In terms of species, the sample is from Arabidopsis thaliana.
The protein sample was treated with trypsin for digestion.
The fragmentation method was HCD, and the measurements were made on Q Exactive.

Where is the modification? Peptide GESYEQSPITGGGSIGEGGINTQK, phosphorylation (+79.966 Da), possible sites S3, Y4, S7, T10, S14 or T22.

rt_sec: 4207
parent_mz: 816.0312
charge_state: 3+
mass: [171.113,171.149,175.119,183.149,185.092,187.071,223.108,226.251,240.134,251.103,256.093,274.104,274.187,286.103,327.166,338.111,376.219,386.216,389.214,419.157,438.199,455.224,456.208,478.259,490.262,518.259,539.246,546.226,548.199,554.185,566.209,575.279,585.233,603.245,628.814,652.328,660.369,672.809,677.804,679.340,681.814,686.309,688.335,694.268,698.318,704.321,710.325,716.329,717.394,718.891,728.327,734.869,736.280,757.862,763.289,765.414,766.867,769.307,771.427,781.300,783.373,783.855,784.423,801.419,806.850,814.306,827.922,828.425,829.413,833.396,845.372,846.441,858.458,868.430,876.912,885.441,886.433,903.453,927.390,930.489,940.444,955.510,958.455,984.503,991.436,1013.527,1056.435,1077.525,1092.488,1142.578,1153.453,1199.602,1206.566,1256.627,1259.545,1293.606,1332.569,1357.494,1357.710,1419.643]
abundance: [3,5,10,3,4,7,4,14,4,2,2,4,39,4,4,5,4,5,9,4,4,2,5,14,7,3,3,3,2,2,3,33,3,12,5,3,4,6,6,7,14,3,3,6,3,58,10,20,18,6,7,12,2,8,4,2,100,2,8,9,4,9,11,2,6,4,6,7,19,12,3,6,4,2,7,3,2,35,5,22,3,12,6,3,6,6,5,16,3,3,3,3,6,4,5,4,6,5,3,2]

The answer is S14, corresponding to GESYEQSPITGGGS[Phospho]IGEGGINTQK. A modification at S14 accounts for y14++ at 677.804 and b10+ at 1092.488, whereas one at T10 does not. The fragment evidence, y15++ at 728.327, b7+ at 781.300 and y17++ at 833.396, agrees with S14 but not with S7. Checked against y4+ at 490.262, y7+ at 717.394 and y9+ at 903.453: S14 fits, no fit for T22.

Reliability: 99%
Peak annotations: 903.45 (y9+), 829.41 (y8-NH3+), 717.39 (y7+), 833.40 (y17++), 781.30 (b7+), 828.43 (y8-H2O+), 187.07 (b2+), 876.91 (y18++), 728.33 (y15++), 490.26 (y4+), 679.34 (y15-H3PO4++), 827.92 (y18-H3PO4++), 694.27 (b6+), 1332.57 (b14-H3PO4+), 991.44 (b9+), 677.80 (y14++), 338.11 (internal GS[Phospho]I), 628.81 (y14-H3PO4++), 419.16 (b4-H2O+), 660.37 (y6+), 274.10 (b3+), 376.22 (y3+), 1256.63 (y14-H3PO4+), 783.37 (prec-H3PO4+++), 763.29 (b7-H2O+), 1092.49 (b10+), 1142.58 (y12-H3PO4+), 566.21 (b5+), 885.44 (y9-H2O+), 1199.60 (y13-H3PO4+), 886.43 (y9-NH3+), 256.09 (b3-H2O+), 548.20 (b5-H2O+)